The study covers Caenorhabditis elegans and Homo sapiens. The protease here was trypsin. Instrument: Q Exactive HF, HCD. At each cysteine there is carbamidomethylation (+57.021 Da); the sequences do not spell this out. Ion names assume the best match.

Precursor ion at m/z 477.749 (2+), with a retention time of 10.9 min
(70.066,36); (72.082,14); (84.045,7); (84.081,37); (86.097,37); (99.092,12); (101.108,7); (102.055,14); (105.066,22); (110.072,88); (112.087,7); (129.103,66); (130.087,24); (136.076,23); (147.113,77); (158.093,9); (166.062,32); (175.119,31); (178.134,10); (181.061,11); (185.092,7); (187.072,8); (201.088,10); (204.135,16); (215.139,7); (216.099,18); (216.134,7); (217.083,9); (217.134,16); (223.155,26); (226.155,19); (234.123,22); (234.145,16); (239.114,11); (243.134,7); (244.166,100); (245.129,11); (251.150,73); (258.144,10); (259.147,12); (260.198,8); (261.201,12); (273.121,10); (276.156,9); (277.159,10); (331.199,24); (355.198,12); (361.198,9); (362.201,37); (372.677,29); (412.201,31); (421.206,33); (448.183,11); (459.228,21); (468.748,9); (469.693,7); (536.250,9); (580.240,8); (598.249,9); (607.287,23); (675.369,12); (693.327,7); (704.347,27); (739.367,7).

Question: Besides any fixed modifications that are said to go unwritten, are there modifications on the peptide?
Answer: Nope.

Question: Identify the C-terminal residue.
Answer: K, that is, lysine.

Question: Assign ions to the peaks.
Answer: {"y1": 147.11, "y2": 244.17, "y6": 704.35, "y7++": 421.21, "b2": 251.15, "y1-H2O": 129.10, "y1-NH3": 130.09, "y2-H2O": 226.16, "y3-H2O": 355.20, "y7-H2O++": 412.20, "b6-H2O": 693.33, "a2": 223.16, "precursor-H2O++": 468.75, "int(HT)": 239.11, "P immonium": 70.07, "E-H2O immonium": 84.05, "K-NH3 immonium": 84.08, "L/I immonium": 86.10, "K immonium": 101.11, "E immonium": 102.06, "H immonium": 110.07}

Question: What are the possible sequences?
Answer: LHTTEEPK
Est. probability: 0.99

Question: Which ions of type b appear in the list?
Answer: b2.

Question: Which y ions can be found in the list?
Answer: y1, y2, y6 and y7.

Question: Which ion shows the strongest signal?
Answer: That peak, m/z 244.166, is y2: the last 2 residues (PK), charge 1+.